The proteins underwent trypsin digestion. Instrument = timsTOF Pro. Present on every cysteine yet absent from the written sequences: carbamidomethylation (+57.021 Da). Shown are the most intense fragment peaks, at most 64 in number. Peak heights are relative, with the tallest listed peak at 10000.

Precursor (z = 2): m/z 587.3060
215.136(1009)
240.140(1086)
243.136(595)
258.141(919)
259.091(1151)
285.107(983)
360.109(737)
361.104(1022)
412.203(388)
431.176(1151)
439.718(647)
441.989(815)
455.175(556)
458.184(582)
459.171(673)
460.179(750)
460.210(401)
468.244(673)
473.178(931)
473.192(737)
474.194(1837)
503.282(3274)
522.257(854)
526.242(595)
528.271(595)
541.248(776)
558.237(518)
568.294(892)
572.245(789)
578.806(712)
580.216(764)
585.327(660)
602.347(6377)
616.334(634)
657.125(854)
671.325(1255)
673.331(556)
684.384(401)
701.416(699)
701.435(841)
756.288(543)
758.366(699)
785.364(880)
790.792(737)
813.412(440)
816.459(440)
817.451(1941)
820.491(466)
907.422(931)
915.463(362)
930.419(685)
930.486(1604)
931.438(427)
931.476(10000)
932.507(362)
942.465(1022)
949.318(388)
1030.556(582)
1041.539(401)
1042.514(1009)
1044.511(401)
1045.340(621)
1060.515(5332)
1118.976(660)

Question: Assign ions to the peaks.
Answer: a2+ 215.136, b2+ 243.136, y2-H2O+ 258.141, b4-H2O+ 455.175, internal-EDN(+0.98)V 459.171, b4+ 473.192, y4+ 503.282, y9-NH3++ 522.257, b5+ 572.245, y5-NH3+ 585.327, y5+ 602.347, b6+ 671.325, y6-NH3+ 684.384, y6+ 701.416, y7+ 816.459, y8+ 931.476, y9-H2O+ 1042.514, y9+ 1060.515

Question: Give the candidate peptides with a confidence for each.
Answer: LEDN(+0.98)VVVQEK
Assignment confidence: 98%

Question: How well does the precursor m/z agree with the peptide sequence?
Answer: The calculated m/z is 587.3035, so the error is +4.2 ppm.

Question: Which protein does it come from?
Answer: Xaa-Pro aminopeptidase (BKM63_04625, A0A1J7CPI7), residues 398 to 407 (not unique: other genes encoding it, 1).